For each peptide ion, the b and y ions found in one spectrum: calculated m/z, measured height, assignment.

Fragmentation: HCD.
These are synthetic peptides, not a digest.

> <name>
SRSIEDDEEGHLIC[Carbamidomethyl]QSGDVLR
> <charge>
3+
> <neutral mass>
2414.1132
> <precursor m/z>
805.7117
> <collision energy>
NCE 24
1368.603 / 4 b12
1255.519 / 4 b11
1160.609 / 21 y10
1121.008 / 8 b20(2+)
1118.460 / 19 b10
1086.497 / 4 y19(2+)
1064.466 / 6 b19(2+)
1061.438 / 12 b9
1047.525 / 51 y9
1014.932 / 20 b18(2+)
986.439 / 3 y17(2+)
934.441 / 51 y8
932.396 / 7 b8
928.908 / 4 b16(2+)
921.918 / 4 y16(2+)
885.392 / 12 b15(2+)
864.404 / 17 y15(2+)
821.362 / 16 b14(2+)
806.891 / 38 y14(2+)
803.353 / 17 b7
774.410 / 13 y7
741.347 / 57 b13(2+)
688.326 / 12 b6
684.805 / 85 b12(2+)
677.848 / 23 y12(2+)
649.338 / 11 y11(2+)
646.352 / 14 y6
628.263 / 100 b11(2+)
573.299 / 4 b5
559.320 / 8 y5
467.724 / 3 y8(2+)
387.271 / 17 y3
288.203 / 3 y2
175.119 / 12 y1

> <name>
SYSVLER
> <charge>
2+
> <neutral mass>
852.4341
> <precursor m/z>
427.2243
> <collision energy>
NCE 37
766.409 / 3 y6
603.346 / 100 y5
516.314 / 18 y4
417.246 / 28 y3
338.135 / 2 b3
304.162 / 9 y2
251.103 / 11 b2
175.119 / 76 y1

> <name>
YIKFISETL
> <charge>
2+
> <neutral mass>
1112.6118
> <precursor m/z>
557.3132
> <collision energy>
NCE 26
982.524 / 34 b8
950.556 / 8 y8
881.477 / 53 b7
837.472 / 87 y7
752.434 / 11 b6
709.377 / 4 y6
665.402 / 36 b5
562.308 / 2 y5
552.318 / 17 b4
491.766 / 19 b8(2+)
449.224 / 10 y4
441.242 / 8 b7(2+)
405.250 / 6 b3
376.721 / 1 b6(2+)
362.192 / 3 y3
277.155 / 32 b2
233.150 / 100 y2
132.102 / 50 y1

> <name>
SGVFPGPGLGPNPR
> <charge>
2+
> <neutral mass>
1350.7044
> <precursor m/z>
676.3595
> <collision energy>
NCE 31
1108.590 / 6 y11
961.521 / 100 y10
864.469 / 21 y9
812.430 / 1 b9
807.447 / 17 y8
710.394 / 5 y7
653.373 / 4 y6
554.799 / 27 y11(2+)
545.272 / 1 b6
540.289 / 18 y5
488.250 / 1 b5
483.267 / 6 y4
481.264 / 67 y10(2+)
432.738 / 6 y9(2+)
404.227 / 23 y8(2+)
391.198 / 4 b4
386.215 / 1 y3
272.172 / 3 y2
244.129 / 40 b3
175.119 / 1 y1
145.061 / 1 b2

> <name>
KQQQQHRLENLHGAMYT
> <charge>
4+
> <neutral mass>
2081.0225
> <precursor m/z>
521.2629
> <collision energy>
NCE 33
900.458 / 3 b15(2+)
834.938 / 7 b14(2+)
799.419 / 2 b13(2+)
770.908 / 4 b12(2+)
702.379 / 16 b11(2+)
645.837 / 5 b10(2+)
641.337 / 1 b5
600.641 / 11 b15(3+)
588.815 / 1 b9(2+)
556.961 / 100 b14(3+)
533.282 / 80 b13(3+)
524.294 / 2 b8(2+)
514.275 / 19 b12(3+)
481.238 / 1 y12(3+)
468.588 / 1 b11(3+)
467.752 / 1 b7(2+)
430.894 / 1 b10(3+)
385.219 / 1 b3
283.129 / 6 y2
257.161 / 1 b2
120.066 / 62 y1

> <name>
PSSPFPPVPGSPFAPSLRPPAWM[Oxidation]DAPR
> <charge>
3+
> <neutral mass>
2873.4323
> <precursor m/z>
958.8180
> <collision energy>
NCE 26
1302.165 / 8 y24(2+)
1302.141 / 8 b25(2+)
1266.623 / 13 b24(2+)
1253.639 / 16 y23(2+)
1180.104 / 79 y22(2+)
1131.578 / 36 y21(2+)
1056.493 / 7 y9
1033.517 / 100 y19(2+)
956.480 / 12 y17(2+)
912.964 / 9 y16(2+)
909.981 / 11 b18(2+)
809.419 / 41 b8
755.385 / 10 y13(2+)
710.351 / 5 b7
613.298 / 19 b6
516.245 / 44 b5
480.224 / 6 y8(2+)
458.236 / 4 y4
369.177 / 23 b4
343.209 / 48 y3
272.172 / 6 y2
272.124 / 20 b3
185.092 / 9 b2
175.119 / 17 y1

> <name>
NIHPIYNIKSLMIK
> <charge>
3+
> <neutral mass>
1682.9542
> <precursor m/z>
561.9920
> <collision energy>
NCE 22
965.520 / 5 b8
852.436 / 6 b7
769.432 / 10 b13(2+)
738.393 / 2 b6
728.921 / 79 y12(2+)
712.890 / 5 b12(2+)
660.391 / 100 y11(2+)
591.353 / 8 y5
483.264 / 1 b8(2+)
365.193 / 33 b3
360.228 / 2 y6(2+)
260.197 / 1 y2
228.134 / 12 b2
147.113 / 9 y1

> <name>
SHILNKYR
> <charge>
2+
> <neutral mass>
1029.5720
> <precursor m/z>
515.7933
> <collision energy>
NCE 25
856.468 / 4 b7
806.488 / 92 y6
693.404 / 74 y5
580.320 / 25 y4
565.309 / 4 b5
472.277 / 22 y7(2+)
466.277 / 5 y3
451.266 / 10 b4
403.748 / 5 y6(2+)
338.182 / 53 y2
225.098 / 100 b2
175.119 / 8 y1

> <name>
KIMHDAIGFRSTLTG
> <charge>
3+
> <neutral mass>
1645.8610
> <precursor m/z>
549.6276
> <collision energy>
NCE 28
838.442 / 32 y8
786.422 / 14 b14(2+)
735.898 / 100 b13(2+)
696.350 / 22 b6
679.356 / 38 b12(2+)
405.221 / 15 b7(2+)
348.679 / 24 b6(2+)
313.160 / 16 b5(2+)
177.087 / 52 y2

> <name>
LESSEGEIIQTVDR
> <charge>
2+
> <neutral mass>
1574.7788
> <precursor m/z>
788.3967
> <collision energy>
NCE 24
1462.702 / 4 y13
1401.674 / 1 b13
1333.659 / 71 y12
1286.647 / 2 b12
1246.627 / 27 y11
1187.579 / 2 b11
1159.595 / 27 y10
1086.531 / 8 b10
1030.553 / 100 y9
973.531 / 21 y8
958.473 / 13 b9
845.389 / 25 b8
844.489 / 62 y7
732.305 / 19 b7
731.855 / 7 y13(2+)
731.405 / 100 y6
667.333 / 29 y12(2+)
623.817 / 4 y11(2+)
618.321 / 74 y5
603.262 / 12 b6
580.301 / 4 y10(2+)
546.241 / 18 b5
490.262 / 46 y4
422.748 / 1 y7(2+)
417.198 / 7 b4
389.214 / 15 y3
330.166 / 25 b3
290.146 / 21 y2
243.134 / 71 b2
175.119 / 12 y1

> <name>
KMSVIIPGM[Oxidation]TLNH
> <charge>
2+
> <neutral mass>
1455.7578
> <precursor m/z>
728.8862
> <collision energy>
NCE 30
1328.670 / 3 y12
1301.696 / 4 b12
1197.630 / 11 y11
1187.653 / 2 b11
1110.598 / 4 y10
1074.569 / 2 b10
1011.529 / 13 y9
898.445 / 24 y8
826.486 / 1 b8
785.361 / 100 y7
769.464 / 1 b7
688.308 / 4 y6
672.411 / 49 b6
631.287 / 4 y5
559.327 / 26 b5
484.251 / 5 y4
446.243 / 14 b4
393.184 / 2 y7(2+)
383.204 / 3 y3
347.175 / 6 b3
270.120 / 19 y2
260.143 / 12 b2
156.077 / 42 y1

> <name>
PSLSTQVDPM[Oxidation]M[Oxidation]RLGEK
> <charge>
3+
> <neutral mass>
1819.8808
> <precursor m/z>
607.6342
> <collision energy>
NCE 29
1207.581 / 3 y10
1108.513 / 10 y9
993.486 / 28 y8
862.421 / 59 y15(2+)
828.410 / 27 b8
818.905 / 37 y14(2+)
762.363 / 43 y13(2+)
749.397 / 3 y6
744.863 / 2 b13(2+)
718.847 / 18 y12(2+)
713.383 / 5 b7
668.323 / 8 y11(2+)
614.314 / 13 b6
604.294 / 10 y10(2+)
554.760 / 6 y9(2+)
497.246 / 100 y8(2+)
486.256 / 2 b5
385.208 / 7 b4
333.177 / 5 y3
298.176 / 10 b3
185.092 / 37 b2
147.113 / 10 y1

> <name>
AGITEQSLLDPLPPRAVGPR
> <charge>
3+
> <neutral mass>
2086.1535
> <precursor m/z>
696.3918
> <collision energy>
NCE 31
1059.642 / 2 y10
923.513 / 31 y17(2+)
913.499 / 1 b9
872.989 / 20 y16(2+)
808.468 / 29 y15(2+)
744.438 / 43 y14(2+)
700.922 / 16 y13(2+)
644.380 / 19 y12(2+)
600.299 / 1 b6
587.838 / 13 y11(2+)
530.325 / 100 y10(2+)
472.240 / 3 b5
425.256 / 10 y8(2+)
343.198 / 9 b4
329.193 / 1 y3
242.150 / 6 b3
175.119 / 5 y1
129.066 / 2 b2

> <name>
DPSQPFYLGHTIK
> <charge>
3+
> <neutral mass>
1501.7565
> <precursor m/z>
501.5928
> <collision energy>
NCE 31
1075.594 / 30 y9
978.541 / 20 y8
835.362 / 9 b7
831.472 / 62 y7
694.372 / 1 y12(2+)
672.299 / 20 b6
668.409 / 65 y6
645.846 / 3 y11(2+)
602.330 / 3 y10(2+)
555.325 / 91 y5
538.300 / 100 y9(2+)
525.230 / 14 b5
498.303 / 14 y4
489.774 / 9 y8(2+)
428.178 / 32 b4
416.240 / 10 y7(2+)
361.245 / 20 y3
334.708 / 16 y6(2+)
300.119 / 19 b3
278.166 / 9 y5(2+)
260.197 / 8 y2
249.655 / 6 y4(2+)
213.087 / 37 b2
147.113 / 23 y1